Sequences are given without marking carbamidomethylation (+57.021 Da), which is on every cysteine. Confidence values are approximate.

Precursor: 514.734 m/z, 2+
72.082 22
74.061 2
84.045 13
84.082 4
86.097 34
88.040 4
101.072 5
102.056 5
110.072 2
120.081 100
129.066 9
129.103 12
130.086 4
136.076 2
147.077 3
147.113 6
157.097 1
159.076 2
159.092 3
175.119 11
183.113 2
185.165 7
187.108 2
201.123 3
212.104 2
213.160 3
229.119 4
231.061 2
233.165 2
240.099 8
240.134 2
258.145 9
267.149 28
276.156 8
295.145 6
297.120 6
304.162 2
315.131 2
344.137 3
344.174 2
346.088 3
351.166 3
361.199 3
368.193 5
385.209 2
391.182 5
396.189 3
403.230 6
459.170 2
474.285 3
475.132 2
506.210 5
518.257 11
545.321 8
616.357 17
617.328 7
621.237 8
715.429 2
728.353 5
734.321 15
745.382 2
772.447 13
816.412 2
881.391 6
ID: FFLDDDEK
Estimated confidence: 0.99
Also possible: none in contention
Modifications: none; Formula: C47H65N9O17; Matched intensity: 60%; Bonds covered: 7 of 7; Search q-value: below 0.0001
Peak assignments:
72.082 22 unknown
74.061 2 unknown
84.045 13 Imm-E-H2O
84.082 4 Imm-K-NH3
86.097 34 Imm-L/I
88.040 4 Imm-D
101.072 5 unknown
102.056 5 Imm-E
110.072 2 unknown
120.081 100 Imm-F
129.066 9 unknown
129.103 12 y1-H2O
130.086 4 y1-NH3
136.076 2 unknown
147.077 3 unknown
147.113 6 y1
157.097 1 unknown
159.076 2 unknown
159.092 3 unknown
175.119 11 unknown
183.113 2 unknown
185.165 7 unknown
187.108 2 unknown
201.123 3 int. LD-CO
212.104 2 unknown
213.160 3 unknown
229.119 4 int. LD
231.061 2 int. DD
233.165 2 unknown
240.099 8 unknown
240.134 2 unknown
258.145 9 y2-H2O
267.149 28 a2
276.156 8 y2
295.145 6 b2
297.120 6 unknown
304.162 2 unknown
315.131 2 unknown
344.137 3 unknown
344.174 2 unknown
346.088 3 int. DDD
351.166 3 unknown
361.199 3 unknown
368.193 5 unknown
385.209 2 unknown
391.182 5 y3
396.189 3 unknown
403.230 6 unknown
459.170 2 int. LDDD
474.285 3 unknown
475.132 2 int. DDDE
506.210 5 y4
518.257 11 unknown
545.321 8 unknown
616.357 17 unknown
617.328 7 unknown
621.237 8 y5
715.429 2 unknown
728.353 5 unknown
734.321 15 y6
745.382 2 unknown
772.447 13 unknown
816.412 2 unknown
881.391 6 y7
Further peaks fit a co-eluting peptide: EQGVAALWR, 2+, precursor 515.28. Ions: y1 175.119, b3 315.131, y2 361.199, y3 474.285, y4 545.321, y5 616.357, y6 715.429, y7 772.447

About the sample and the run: Protein digestion was performed with trypsin. For these spectra the fragmentation method was HCD.